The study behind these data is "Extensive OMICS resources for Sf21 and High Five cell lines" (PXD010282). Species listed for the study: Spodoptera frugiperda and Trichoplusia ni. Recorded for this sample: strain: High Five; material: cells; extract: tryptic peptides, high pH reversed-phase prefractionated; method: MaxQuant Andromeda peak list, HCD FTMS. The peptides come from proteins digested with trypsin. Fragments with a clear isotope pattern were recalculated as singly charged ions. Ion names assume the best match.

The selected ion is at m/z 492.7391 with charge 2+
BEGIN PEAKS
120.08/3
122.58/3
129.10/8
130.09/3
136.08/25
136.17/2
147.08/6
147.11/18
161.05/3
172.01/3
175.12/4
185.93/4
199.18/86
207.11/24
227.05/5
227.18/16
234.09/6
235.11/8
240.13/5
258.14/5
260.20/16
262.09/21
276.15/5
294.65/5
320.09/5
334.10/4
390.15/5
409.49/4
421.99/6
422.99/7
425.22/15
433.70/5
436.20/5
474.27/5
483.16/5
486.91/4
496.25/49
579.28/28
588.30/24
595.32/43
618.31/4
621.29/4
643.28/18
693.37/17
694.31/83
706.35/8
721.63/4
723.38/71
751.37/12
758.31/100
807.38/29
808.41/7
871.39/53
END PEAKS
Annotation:
mz,ion
147.11,y1 +K
276.15,y2 +E
643.28,y5 +M(ox)GY
758.31,y6 +D
871.39,y7 +L
436.20,y7 2+
227.18,b2 +LL
129.10,y1-H2O
130.09,y1-NH3
258.14,y2-H2O
579.28,y5-CH4SO
694.31,y6-CH4SO
807.38,y7-CH4SO
199.18,a2
320.09,int(DM(ox)G)
483.16,int(DM(ox)GY)
136.08,imm. Y
Proposed peptide: LLDM(ox)GYEK, probability 99%
Modifications: oxidation on M4; Mass error: +0.3 ppm; Intensity explained: 54%; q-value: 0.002; Precursor neutral mass: 983.464 Da; Residues the ladder does not order: M4-Y6